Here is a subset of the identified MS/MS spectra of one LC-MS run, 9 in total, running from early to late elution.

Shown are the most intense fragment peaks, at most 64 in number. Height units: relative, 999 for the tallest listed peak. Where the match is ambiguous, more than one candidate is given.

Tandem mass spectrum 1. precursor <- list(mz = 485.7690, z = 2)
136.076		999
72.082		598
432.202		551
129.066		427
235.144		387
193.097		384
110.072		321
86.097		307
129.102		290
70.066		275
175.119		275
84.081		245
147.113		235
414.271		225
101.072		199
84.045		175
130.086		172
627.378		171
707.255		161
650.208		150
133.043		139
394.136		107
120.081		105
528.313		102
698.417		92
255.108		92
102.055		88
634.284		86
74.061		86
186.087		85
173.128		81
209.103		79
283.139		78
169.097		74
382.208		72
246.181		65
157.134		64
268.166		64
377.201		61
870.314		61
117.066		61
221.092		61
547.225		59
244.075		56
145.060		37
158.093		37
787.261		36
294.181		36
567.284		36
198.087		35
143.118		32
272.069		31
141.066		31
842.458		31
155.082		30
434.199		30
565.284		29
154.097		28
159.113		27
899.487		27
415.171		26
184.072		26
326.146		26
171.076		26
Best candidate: AGGSAVNPAVK
Estimated probability: 99%
Alternative assignments: -
Formula: C41H71N13O14
Theoretical neutral mass: 969.5243 Da
Order not fixed by the main ion series: P8-A9
Explained peaks: 70.066 is immonium P | 72.082 is immonium V | 84.081 is immonium K-NH3 | 101.072 is a2 | 129.066 is b2 | 129.102 is y1-H2O | 130.086 is y1-NH3 | 147.113 is y1 | 158.093 is a3 | 186.087 is b3 | 246.181 is y2 | 255.108 is b4-H2O | 268.166 is int. PAV | 283.139 is int. NPA | 326.146 is b5-H2O | 382.208 is int. AVNP | 414.271 is y4 | 528.313 is y5 | 627.378 is y6 | 698.417 is y7 | 899.487 is y10

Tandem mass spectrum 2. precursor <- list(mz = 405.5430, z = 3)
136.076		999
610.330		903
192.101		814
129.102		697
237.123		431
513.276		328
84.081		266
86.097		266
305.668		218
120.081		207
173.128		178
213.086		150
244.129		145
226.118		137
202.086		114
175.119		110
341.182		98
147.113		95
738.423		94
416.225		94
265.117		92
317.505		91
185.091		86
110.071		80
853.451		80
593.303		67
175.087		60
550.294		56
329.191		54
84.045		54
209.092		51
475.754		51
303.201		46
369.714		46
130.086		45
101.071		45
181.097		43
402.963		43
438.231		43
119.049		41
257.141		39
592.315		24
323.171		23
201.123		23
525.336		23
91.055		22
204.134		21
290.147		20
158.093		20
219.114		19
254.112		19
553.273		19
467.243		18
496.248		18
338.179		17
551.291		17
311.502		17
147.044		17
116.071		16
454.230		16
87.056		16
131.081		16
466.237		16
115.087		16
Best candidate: YTPDKPPSGPR
Estimated probability: 99%
Alternative assignments: -
Formula: C54H83N15O17
Theoretical neutral mass: 1213.6091 Da
Order not fixed by the main ion series: Y1-T2, G9-P10
Explained peaks: 84.081 is immonium K-NH3 | 136.076 is immonium Y | 158.093 is y1-NH3 | 175.119 is y1 | 185.091 is int. PS | 213.086 is int. PD | 237.123 is a2 | 244.129 is int. DK | 257.141 is y5++ | 265.117 is b2 | 305.668 is y6++ | 317.505 is y9+++ | 329.191 is y3 | 341.182 is int. PDK | 369.714 is y7++ | 416.225 is y4 | 438.231 is int. PDKP | 467.243 is y9-NH3++ | 475.754 is y9++ | 496.248 is y5-NH3 | 513.276 is y5 | 592.315 is y6-H2O | 593.303 is y6-NH3 | 610.330 is y6 | 738.423 is y7 | 853.451 is y8

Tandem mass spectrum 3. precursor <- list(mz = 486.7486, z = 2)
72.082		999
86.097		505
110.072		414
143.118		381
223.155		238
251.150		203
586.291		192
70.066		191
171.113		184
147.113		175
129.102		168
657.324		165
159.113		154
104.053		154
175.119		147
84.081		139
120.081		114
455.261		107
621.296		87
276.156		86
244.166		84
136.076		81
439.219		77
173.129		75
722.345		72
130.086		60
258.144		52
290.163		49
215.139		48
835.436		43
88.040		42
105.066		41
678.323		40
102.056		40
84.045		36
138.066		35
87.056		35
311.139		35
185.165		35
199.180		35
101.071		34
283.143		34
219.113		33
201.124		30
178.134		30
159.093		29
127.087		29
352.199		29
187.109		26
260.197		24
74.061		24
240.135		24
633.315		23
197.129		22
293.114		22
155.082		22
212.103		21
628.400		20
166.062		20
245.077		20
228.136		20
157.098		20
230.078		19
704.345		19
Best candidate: HLTPSFDR
Estimated probability: 90%
Alternative assignments: -
Formula: C43H65N13O13
Theoretical neutral mass: 971.4825 Da
Order not fixed by the main ion series: P4-D7
Explained peaks: 70.066 is immonium P | 74.061 is immonium T | 86.097 is immonium L/I | 88.040 is immonium D | 110.072 is immonium H | 120.081 is immonium F | 175.119 is y1 | 223.155 is a2 | 251.150 is b2 | 352.199 is b3 | 621.296 is y5 | 704.345 is y6-H2O | 722.345 is y6 | 835.436 is y7

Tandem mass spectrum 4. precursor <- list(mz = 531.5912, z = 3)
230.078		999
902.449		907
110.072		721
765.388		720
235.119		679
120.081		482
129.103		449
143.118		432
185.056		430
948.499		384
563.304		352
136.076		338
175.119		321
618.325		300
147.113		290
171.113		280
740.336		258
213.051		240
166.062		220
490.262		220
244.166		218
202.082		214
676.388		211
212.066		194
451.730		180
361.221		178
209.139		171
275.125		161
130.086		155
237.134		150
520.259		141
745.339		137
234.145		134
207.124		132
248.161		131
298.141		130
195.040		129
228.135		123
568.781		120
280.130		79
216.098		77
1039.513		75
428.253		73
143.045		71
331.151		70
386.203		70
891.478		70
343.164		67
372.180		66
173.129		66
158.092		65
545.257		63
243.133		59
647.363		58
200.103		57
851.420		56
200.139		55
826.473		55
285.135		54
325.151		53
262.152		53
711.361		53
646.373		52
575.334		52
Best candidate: DNLNPHHFQEVSR
Estimated probability: 99%
Alternative assignments: -
Formula: C68H101N23O22
Theoretical neutral mass: 1591.7492 Da
Order not fixed by the main ion series: D1-N2
Explained peaks: 110.072 is immonium H | 120.081 is immonium F | 158.092 is y1-NH3 | 175.119 is y1 | 200.139 is int. NL-CO | 202.082 is a2 | 207.124 is int. PH-CO | 212.066 is b2-H2O | 213.051 is b2-NH3 | 228.135 is int. NL | 230.078 is b2 | 235.119 is int. PH | 262.152 is y2 | 275.125 is int. HH | 285.135 is int. HF | 325.151 is b3-H2O | 343.164 is b3 | 361.221 is y3 | 372.180 is int. PHH | 451.730 is y7++ | 490.262 is y4 | 520.259 is y8++ | 568.781 is y9++ | 618.325 is y5 | 765.388 is y6 | 902.449 is y7 | 1039.513 is y8

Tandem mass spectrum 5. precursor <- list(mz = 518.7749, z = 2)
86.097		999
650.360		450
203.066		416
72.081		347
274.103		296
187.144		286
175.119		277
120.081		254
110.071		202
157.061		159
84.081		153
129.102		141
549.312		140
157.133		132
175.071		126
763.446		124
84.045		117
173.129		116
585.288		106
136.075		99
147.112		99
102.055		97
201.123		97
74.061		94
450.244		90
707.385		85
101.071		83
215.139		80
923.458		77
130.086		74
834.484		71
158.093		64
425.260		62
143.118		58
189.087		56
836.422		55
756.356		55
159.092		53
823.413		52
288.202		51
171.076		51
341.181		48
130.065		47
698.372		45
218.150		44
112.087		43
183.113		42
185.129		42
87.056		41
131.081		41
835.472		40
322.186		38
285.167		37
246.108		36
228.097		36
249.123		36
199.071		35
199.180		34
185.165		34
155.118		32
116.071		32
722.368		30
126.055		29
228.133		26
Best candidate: SDALTVQFR
Estimated probability: 99%
Alternative assignments: -
Formula: C45H73N13O15
Theoretical neutral mass: 1035.5349 Da
Order not fixed by the main ion series: S1-D2
Explained peaks: 72.081 is immonium V | 74.061 is immonium T | 84.045 is immonium Q-NH3 | 86.097 is immonium L/I | 101.071 is immonium Q | 112.087 is immonium R-NH3 | 120.081 is immonium F | 157.133 is int. AL-CO | 158.093 is y1-NH3 | 173.129 is int. TV-CO | 175.071 is a2 | 175.119 is y1 | 183.113 is int. TV-H2O | 185.129 is int. AL | 187.144 is int. LT-CO | 201.123 is int. TV | 203.066 is b2 | 215.139 is int. LT | 228.133 is int. VQ | 246.108 is a3 | 274.103 is b3 | 322.186 is y2 | 450.244 is y3 | 549.312 is y4 | 650.360 is y5 | 763.446 is y6 | 834.484 is y7

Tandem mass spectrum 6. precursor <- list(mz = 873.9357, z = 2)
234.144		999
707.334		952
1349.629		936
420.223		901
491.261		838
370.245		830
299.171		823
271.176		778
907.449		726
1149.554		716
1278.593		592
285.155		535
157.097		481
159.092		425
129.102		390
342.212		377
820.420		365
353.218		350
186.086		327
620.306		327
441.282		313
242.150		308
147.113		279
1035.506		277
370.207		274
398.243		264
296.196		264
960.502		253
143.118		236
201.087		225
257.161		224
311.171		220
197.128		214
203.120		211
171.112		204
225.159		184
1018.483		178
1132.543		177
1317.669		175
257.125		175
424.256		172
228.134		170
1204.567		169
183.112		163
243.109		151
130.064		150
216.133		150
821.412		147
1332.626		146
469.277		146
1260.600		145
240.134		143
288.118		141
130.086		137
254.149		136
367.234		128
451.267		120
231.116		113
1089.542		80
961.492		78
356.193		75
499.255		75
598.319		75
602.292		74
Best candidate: VGAGLAENQSLSEAWSK
Estimated probability: 99%
Alternative assignments: -
Formula: C75H119N21O27
Theoretical neutral mass: 1745.8584 Da
Protein's organism: Glycine max
Order not fixed by the main ion series: V1-G2
Explained peaks: 129.102 is a2 | 130.086 is y1-NH3 | 143.118 is int. GL-CO | 147.113 is y1 | 157.097 is b2 | 159.092 is immonium W | 171.112 is int. GL | 186.086 is int. GAG | 201.087 is int. AE | 216.133 is y2-H2O | 228.134 is b3 | 234.144 is y2 | 242.150 is int. AGL | 243.109 is int. NQ | 257.161 is a4 | 285.155 is b4 | 288.118 is int. SEA | 299.171 is int. GAGL | 370.245 is a5 | 398.243 is b5 | 420.223 is y3 | 441.282 is a6 | 451.267 is b6-H2O | 469.277 is b6 | 491.261 is y4 | 598.319 is b7 | 602.292 is y5-H2O | 620.306 is y5 | 707.334 is y6 | 820.420 is y7 | 907.449 is y8 | 1018.483 is y9-NH3 | 1035.506 is y9 | 1149.554 is y10 | 1278.593 is y11 | 1349.629 is y12

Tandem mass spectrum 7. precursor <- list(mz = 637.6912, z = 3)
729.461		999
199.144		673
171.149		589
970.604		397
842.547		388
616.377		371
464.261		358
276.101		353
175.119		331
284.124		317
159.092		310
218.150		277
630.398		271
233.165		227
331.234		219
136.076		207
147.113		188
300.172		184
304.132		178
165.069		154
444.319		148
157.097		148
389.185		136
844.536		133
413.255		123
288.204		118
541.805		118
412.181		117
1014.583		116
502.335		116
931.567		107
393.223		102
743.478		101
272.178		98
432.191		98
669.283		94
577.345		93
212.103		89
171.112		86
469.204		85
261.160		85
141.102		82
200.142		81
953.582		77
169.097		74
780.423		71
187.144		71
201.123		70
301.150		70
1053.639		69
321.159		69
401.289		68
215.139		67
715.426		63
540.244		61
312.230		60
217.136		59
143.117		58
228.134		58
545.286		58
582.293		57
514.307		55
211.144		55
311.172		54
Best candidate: VVLPADQGAESTIWLIAK
Estimated probability: 99%
Alternative assignments: -
Formula: C88H143N21O26
Theoretical neutral mass: 1910.0513 Da
Protein's organism: Glycine max
Order not fixed by the main ion series: P4-G8, A9-E10
Explained peaks: 147.113 is y1 | 159.092 is immonium W | 171.149 is a2 | 199.144 is b2 | 201.123 is y2-NH3 | 218.150 is y2 | 284.124 is int. PAD | 312.230 is b3 | 331.234 is y3 | 412.181 is int. PADQ | 413.255 is int. IWL | 444.319 is y4 | 469.204 is int. PADQG | 514.307 is int. TIWL | 540.244 is int. PADQGA | 630.398 is y5 | 743.478 is y6 | 780.423 is b8 | 844.536 is y7 | 931.567 is y8
Further peaks fit a co-eluting peptide: GVM[Oxidation]QILNTIIR (2+, m/z 637.37): 157.097 is b2 | 175.119 is y1 | 288.204 is y2 | 304.132 is b3 | 401.289 is y3 | 432.191 is b4 | 502.335 is y4 | 616.377 is y5 | 729.461 is y6 | 842.547 is y7 | 970.604 is y8

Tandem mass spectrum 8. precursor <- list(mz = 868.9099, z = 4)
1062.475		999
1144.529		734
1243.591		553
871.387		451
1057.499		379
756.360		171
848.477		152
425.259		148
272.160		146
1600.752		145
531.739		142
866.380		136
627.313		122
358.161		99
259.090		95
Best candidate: AVTPPESGHFNPTQYFVEEVVSSVDESDLHR
Estimated probability: 90%
Alternative assignments: -
Formula: C153H226N40O53
Theoretical neutral mass: 3471.6219 Da
Protein's organism: Glycine max
Order not fixed by the main ion series: A1-T3, P4-V17, E18-V20, S23-V24, S27-D28, L29-R31
Explained peaks: 259.090 is int. EE | 272.160 is b3 | 358.161 is int. VEE | 425.259 is y3 | 627.313 is y5 | 756.360 is y6 | 871.387 is y7 | 1057.499 is y9 | 1144.529 is y10 | 1243.591 is y11 | 1600.752 is y14

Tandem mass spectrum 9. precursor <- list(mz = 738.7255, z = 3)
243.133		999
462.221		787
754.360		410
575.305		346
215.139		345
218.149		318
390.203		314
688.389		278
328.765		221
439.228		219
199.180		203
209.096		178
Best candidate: IEIDDPAAQAIEFLILDEAK
Estimated probability: 90%
Alternative assignments: -
Formula: C100H160N22O34
Theoretical neutral mass: 2213.1467 Da
Order not fixed by the main ion series: I1-E2, I3-A7, A8-L14, D17-E18, A19-K20
Explained peaks: 215.139 is a2 | 218.149 is y2 | 243.133 is b2 | 390.203 is int. IEF | 439.228 is int. PAAQA | 462.221 is y4 | 575.305 is y5 | 688.389 is y6 | 754.360 is b7

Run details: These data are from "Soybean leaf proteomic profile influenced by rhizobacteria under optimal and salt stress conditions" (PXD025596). Organism(s): Glycine max. Soybean seeds were inoculated with the rhizobacteria Rhizobium sp. SL42, Hydrogenophaga sp. SL48, or both, with or without Bradyrhizobium japonicum, and grown under optimal or 150 mM NaCl conditions. Leaf proteomes were compared between inoculated and control plants to study growth promotion and salt stress responses. Sample conditions: material: leaf; setting: growth chamber, vermiculite; time: 28 days after planting. Protease: trypsin. Acquired on Q Exactive HF.